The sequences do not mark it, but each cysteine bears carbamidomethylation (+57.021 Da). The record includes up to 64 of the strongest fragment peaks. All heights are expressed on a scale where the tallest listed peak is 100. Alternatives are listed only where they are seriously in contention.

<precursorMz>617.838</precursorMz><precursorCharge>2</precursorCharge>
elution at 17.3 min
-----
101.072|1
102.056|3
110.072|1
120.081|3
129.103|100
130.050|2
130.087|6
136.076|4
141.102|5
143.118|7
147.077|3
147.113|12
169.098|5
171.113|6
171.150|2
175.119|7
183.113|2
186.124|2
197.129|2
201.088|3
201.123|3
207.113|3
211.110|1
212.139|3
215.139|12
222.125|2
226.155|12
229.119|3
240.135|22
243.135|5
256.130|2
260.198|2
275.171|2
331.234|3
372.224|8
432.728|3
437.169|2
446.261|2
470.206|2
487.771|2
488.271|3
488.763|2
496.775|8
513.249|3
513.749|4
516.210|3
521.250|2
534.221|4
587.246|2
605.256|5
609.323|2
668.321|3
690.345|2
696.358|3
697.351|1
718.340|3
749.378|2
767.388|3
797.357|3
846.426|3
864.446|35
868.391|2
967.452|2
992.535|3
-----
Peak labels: [(147.11, "y1 +K"), (260.20, "y2 +I"), (331.23, "y3 +A"), (446.26, "y4 +D"), (609.32, "y5 +Y"), (696.36, "y6 +S"), (767.39, "y7 +A"), (864.45, "y8 +P"), (432.73, "y8++"), (992.54, "y9 +K"), (496.78, "y9++"), (243.14, "b2 +LE"), (129.10, "y1-H2O"), (130.09, "y1-NH3"), (749.38, "y7-H2O"), (487.77, "y9-H2O++"), (215.14, "a2"), (256.13, "int. PAS"), (437.17, "int. ASYD"), (534.22, "int. PASYD"), (605.26, "int. PASYDA"), (102.06, "E immonium"), (136.08, "Y immonium")]
Top hit: LEKPASYDAIK (high, 99%)
Mods: none
Share of listed intensity explained: 59%
Cleavages seen: 9 of 10
Neutral mass: 1233.661 Da

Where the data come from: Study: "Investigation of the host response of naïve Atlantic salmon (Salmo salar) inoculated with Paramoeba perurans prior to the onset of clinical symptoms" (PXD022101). Sample from Salmo salar. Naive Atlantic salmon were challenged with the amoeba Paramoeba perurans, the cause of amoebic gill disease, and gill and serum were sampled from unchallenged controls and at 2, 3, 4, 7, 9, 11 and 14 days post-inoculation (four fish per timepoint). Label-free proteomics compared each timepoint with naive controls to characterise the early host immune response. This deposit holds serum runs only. Sample conditions: material: blood serum. The proteins underwent trypsin digestion. Spectra were recorded on Q Exactive using HCD fragmentation.